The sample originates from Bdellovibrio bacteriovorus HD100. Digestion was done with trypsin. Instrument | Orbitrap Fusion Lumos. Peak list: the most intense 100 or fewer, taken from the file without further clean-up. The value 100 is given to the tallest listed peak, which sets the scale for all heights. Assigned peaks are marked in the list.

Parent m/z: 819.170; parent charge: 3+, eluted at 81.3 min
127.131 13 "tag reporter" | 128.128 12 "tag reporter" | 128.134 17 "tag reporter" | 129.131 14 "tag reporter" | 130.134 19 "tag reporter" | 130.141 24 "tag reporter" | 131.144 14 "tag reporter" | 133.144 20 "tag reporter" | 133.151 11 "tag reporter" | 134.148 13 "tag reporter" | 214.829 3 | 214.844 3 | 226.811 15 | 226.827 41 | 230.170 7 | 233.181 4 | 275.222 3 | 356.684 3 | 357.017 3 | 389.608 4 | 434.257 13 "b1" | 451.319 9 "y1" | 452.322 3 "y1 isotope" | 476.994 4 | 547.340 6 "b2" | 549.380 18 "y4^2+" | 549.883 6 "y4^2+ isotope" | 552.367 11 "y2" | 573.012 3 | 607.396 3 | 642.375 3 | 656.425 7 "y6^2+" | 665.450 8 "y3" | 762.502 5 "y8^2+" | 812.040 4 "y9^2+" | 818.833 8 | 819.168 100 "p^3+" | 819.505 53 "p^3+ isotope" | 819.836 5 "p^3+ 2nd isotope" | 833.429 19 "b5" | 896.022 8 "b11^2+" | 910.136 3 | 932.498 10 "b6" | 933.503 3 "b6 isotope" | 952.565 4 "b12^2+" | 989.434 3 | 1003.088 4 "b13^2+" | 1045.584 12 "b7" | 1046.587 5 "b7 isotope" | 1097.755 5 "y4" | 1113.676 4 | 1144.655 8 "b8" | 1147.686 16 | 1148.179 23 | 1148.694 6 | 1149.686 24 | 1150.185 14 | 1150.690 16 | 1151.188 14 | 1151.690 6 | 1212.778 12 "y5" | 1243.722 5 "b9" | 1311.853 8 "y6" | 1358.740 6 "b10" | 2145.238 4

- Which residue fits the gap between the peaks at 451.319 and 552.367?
  A gap of 101.048 fits threonine (T), residue mass 101.048.

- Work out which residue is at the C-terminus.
  Lysine [K].

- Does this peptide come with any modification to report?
  Yes, the peptide bears a TMTpro tag on the N-terminus, a TMTpro tag on K11 and a TMTpro tag on K14.

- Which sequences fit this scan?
  [+304.2071]-ELGNDVLVVDK[+304.2071]LTK[+304.2071]
Estimated probability: 0.99

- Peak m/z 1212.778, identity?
  The annotation at m/z 1212.778 is y5, which stands for the last 5 residues (DKLTK), charge 1+.

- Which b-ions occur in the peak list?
  b1, b2, b5, b6, b7, b8, b9, b10, b11, b12 and b13.